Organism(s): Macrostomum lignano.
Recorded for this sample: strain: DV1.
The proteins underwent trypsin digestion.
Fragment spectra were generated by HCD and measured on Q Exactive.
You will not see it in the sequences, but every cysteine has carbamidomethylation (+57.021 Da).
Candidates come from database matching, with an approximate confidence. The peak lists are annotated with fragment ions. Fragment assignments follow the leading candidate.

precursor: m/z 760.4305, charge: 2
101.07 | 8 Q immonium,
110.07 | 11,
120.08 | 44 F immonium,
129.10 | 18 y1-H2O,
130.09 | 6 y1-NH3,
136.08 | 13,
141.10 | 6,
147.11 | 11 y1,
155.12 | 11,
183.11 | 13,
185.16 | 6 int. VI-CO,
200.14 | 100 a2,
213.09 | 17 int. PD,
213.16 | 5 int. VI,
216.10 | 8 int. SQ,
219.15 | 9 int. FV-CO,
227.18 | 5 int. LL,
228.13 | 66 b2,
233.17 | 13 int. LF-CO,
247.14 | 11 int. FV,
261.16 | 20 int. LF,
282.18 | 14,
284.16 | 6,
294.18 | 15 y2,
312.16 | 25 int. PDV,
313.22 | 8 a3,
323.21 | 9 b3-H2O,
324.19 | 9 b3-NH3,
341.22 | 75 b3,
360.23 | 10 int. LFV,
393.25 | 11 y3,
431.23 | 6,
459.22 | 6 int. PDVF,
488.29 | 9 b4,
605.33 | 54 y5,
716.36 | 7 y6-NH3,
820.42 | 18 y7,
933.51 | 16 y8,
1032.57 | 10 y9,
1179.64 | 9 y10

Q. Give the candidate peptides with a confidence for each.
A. NLLFVISQPDVFK (99%)

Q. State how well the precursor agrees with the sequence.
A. Theoretical m/z = 760.4296, thus error = +1.2 ppm.

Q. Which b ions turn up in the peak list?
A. b2, b3 and b4.